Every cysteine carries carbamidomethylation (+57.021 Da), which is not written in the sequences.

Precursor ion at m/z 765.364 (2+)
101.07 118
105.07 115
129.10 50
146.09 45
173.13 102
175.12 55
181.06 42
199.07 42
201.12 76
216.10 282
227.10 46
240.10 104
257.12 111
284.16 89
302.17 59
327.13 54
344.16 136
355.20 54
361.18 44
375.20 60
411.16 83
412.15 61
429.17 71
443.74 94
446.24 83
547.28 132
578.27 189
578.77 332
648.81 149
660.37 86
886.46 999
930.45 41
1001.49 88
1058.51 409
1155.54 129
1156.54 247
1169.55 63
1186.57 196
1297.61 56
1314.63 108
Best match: SQQQGDPELTAAER (very strong)
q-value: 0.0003; From protein: Coiled-coil domain containing 97 (CCDC97, A0A8V0XTD2); Precursor neutral mass: 1528.713 Da
Fragment assignments:
ion	m/z
Imm-Q	101.07
y1	175.12
b2-NH3	199.07
b2	216.10
internal PE	227.10
internal QQ	257.12
b3-NH3	327.13
b3	344.16
y3	375.20
internal QQGD	429.17
y8^2+	443.74
y4	446.24
y5	547.28
y12-H2O^2+	648.81
y6	660.37
y8	886.46
y9	1001.49
y10	1058.51
b11	1155.54
y11-NH3	1169.55
y11	1186.57
y12-NH3	1297.61
y12	1314.63

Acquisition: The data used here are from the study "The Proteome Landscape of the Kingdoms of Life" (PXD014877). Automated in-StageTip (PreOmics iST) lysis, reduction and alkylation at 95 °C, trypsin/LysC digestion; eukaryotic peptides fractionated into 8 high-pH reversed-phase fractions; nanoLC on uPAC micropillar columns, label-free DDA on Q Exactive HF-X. Sample conditions: organism: Gallus gallus; fraction: high-pH fraction 7. Cleaved with trypsin. Precursor fragmentation: HCD.